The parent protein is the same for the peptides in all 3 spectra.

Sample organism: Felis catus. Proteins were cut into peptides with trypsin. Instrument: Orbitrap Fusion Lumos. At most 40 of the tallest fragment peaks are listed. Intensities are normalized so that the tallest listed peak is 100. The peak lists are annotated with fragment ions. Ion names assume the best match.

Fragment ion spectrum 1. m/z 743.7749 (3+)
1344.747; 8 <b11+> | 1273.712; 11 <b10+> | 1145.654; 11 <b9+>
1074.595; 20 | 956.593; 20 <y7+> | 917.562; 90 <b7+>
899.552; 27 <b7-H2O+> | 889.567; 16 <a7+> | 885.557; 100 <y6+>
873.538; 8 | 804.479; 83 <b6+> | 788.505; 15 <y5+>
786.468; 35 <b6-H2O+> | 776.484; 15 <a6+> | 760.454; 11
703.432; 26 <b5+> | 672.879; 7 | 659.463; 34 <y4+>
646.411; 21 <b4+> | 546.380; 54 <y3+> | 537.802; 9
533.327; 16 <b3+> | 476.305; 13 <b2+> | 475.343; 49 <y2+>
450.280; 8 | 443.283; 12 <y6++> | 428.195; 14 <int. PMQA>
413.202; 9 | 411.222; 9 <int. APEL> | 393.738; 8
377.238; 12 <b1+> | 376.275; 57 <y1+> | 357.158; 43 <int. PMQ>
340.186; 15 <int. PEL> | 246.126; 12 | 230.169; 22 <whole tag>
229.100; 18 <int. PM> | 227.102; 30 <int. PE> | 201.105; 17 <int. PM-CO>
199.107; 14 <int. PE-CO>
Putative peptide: [TMT6plex]-FVGLGTLPMQAPELAVK[TMT6plex] (0.99)

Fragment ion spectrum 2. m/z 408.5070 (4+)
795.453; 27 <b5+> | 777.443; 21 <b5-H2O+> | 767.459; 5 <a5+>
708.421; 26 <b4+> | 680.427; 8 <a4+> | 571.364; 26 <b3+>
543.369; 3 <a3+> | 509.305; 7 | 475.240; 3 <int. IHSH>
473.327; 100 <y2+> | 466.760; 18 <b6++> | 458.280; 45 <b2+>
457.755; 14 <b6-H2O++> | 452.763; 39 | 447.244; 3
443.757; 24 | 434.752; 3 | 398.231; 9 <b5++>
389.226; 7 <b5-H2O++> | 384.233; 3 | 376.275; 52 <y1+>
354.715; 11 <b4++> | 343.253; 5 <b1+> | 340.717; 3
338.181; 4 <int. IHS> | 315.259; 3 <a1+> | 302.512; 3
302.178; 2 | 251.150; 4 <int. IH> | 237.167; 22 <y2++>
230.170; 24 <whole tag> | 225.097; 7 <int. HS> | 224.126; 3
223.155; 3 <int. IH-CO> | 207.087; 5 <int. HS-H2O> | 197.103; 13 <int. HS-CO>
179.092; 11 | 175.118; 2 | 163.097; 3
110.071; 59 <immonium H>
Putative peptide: [TMT6plex]-IDIHSHILPK[TMT6plex] (0.99)

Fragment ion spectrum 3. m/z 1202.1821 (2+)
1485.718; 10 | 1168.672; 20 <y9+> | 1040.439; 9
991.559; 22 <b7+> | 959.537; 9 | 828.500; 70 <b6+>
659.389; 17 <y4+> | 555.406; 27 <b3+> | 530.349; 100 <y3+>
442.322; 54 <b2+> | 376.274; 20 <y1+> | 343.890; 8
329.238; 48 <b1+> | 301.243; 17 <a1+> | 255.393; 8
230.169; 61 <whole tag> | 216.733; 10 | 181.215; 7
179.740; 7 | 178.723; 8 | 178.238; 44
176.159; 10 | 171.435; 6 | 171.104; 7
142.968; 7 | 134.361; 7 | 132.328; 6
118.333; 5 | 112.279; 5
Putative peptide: [TMT6plex]-VILGTDYPFPLGELEPGK[TMT6plex] (0.99)

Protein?
2-amino-3-carboxymuconate-6-semialdehyde decarboxylase (ACMSD, A0ABI7Y5Y0).

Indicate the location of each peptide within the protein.
IDIHSHILPK (3-12), FVGLGTLPMQAPELAVK (111-127), VILGTDYPFPLGELEPGK (286-303).

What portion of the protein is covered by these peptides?
The covered part amounts to 45 of 336 residues (13%).